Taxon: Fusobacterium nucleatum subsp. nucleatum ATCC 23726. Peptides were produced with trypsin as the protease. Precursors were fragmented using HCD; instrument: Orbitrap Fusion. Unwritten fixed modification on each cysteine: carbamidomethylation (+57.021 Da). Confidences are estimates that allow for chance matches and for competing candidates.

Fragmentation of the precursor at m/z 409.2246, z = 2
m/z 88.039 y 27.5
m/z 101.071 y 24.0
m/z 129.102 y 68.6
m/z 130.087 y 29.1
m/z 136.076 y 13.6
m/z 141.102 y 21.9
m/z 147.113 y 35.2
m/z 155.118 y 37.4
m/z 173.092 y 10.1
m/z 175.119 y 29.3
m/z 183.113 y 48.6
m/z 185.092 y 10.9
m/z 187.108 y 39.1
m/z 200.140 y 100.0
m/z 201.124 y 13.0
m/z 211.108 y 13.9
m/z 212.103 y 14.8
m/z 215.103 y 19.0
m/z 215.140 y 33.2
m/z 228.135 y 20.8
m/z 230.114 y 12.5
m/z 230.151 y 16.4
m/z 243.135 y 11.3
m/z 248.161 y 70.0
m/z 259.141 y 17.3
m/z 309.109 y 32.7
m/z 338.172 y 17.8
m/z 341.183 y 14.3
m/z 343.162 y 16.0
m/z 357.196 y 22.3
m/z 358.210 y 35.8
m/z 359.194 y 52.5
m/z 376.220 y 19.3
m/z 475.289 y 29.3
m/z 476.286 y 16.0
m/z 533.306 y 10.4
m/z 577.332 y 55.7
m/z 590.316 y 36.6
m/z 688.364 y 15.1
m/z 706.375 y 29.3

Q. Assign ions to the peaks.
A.
  147.113 y(1) +K
  248.161 y(2) +T
  376.220 y(3) +Q
  475.289 y(4) +V
  590.316 y(5) +D
  228.135 b(2) +NL
  343.162 b(3) +D
  129.102 y(1)-H2O
  130.087 y(1)-NH3
  230.151 y(2)-H2O
  358.210 y(3)-H2O
  359.194 y(3)-NH3
  211.108 b(2)-NH3
  200.140 a(2)
  187.108 internal DV-CO
  212.103 internal QT-H2O
  215.103 internal DV
  230.114 internal QT
  88.039 Imm-D
  101.071 Imm-Q

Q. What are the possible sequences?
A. NLDVQTK
P(correct): 0.99

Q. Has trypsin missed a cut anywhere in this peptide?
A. It has none.